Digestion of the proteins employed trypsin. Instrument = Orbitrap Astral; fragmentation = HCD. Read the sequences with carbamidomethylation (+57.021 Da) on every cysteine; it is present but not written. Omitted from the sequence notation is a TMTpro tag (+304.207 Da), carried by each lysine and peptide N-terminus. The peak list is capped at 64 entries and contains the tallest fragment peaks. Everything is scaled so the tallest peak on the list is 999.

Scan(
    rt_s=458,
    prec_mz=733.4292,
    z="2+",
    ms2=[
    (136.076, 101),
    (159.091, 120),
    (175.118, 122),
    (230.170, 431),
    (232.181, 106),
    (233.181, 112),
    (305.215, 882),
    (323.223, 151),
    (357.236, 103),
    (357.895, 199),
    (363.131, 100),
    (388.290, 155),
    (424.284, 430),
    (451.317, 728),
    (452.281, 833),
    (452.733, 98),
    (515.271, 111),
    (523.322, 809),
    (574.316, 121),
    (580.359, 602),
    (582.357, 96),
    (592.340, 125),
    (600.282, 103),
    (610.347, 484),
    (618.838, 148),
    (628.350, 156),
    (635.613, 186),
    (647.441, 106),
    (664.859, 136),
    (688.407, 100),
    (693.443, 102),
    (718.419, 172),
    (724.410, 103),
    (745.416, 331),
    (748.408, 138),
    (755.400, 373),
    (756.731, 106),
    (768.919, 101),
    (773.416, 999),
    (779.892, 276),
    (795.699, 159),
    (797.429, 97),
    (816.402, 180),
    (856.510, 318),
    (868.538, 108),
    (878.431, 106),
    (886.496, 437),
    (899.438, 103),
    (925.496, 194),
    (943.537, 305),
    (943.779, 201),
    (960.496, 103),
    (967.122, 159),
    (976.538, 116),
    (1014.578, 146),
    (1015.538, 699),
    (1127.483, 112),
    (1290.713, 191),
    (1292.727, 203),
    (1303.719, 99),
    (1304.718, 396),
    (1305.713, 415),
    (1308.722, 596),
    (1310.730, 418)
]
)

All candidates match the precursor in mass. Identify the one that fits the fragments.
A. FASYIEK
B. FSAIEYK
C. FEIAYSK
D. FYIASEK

A, peptide FASYIEK. Count the b and y ions that match: 12 for A, 6 for B, 4 for C and 6 for D.

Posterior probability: 0.99
Identified fragments: 773.416 [b4], 305.215 [intact tag], 452.281 [b1], 523.322 [b2], 451.317 [y1], 1015.538 [b6], 580.359 [y2], 610.347 [b3], 886.496 [b5], 424.284 [a1], 755.400 [b4-H2O], 745.416 [a4], 856.510 [y4], 943.537 [y5], 1014.578 [y6], 592.340 [b3-H2O], 693.443 [y3], 136.076 [Y immonium], 582.357 [a3]